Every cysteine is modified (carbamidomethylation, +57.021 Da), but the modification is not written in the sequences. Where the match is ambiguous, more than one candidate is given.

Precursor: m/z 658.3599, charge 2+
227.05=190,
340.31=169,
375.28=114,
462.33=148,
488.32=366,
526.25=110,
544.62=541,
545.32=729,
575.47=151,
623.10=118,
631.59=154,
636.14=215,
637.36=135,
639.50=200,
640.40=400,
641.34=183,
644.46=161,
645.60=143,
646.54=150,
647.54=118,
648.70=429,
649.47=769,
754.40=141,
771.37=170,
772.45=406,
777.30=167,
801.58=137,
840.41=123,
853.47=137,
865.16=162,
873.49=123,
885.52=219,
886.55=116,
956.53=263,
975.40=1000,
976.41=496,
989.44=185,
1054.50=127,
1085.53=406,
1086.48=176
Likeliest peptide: TEEALNIGLIDK
Est. probability: 99%
PTMs: none | Elemental formula: C57H98N14O21 | Theoretical neutral mass: 1314.7031 Da | Precursor mass error: +1.6 ppm | Matched intensity: 40% | Measured neutral mass: 1314.705 Da
Assignments: 375.28 y3, 488.32 y4, 526.25 b5-H2O, 545.32 y5, 649.47 precursor-H2O++, 754.40 b7-NH3 or y7-H2O, 771.37 b7, 772.45 y7, 885.52 y8, 886.55 y8 iso1, 956.53 y9, 1054.50 b10, 1085.53 y10, 1086.48 y10 iso1

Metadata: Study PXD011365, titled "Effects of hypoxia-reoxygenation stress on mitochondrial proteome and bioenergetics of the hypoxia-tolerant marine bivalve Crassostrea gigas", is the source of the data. The specimen is from Magallana gigas. Proteins were cut into peptides with trypsin. Fragment m/z values are accurate only to about 0.5.